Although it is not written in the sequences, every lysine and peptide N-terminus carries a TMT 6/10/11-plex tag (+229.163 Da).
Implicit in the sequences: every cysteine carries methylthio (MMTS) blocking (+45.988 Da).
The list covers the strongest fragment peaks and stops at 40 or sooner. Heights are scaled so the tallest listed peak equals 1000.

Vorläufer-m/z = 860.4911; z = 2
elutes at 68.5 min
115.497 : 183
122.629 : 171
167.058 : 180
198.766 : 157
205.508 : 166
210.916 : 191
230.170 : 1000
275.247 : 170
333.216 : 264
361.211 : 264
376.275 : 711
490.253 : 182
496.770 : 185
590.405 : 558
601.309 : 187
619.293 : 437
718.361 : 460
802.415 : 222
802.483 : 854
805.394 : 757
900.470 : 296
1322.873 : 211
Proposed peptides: {"MEEVSLPDTIK": "good"}
Modified residues: only the fixed ones
Chemical formula: C70[13C]8H132N14[15N]2O24S
Monoisotopic mass: 1718.9530 Da
Explained intensity: 74%
Backbone bonds with an ion: 8 of 10
Organism: Oryctolagus cuniculus
Measured neutral mass: 1718.968 Da
Assigned peaks: 376.28 is y1, 590.41 is y3, 802.48 is y5, 361.21 is b1, 490.25 is b2, 619.29 is b3, 718.36 is b4, 805.39 is b5, 900.47 is b6-H2O, 333.22 is a1, 230.17 is whole tag

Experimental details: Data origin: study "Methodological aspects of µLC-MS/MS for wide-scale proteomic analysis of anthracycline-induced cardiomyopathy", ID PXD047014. The sample is from Oryctolagus cuniculus. Sample conditions: strain: New Zealand White; material: left ventricular myocardium; tmt channels: daunorubicin-treated and saline control, 3 animals each. Proteolytic enzyme: trypsin. Fragmentation was carried out by HCD, with Q Exactive as the instrument.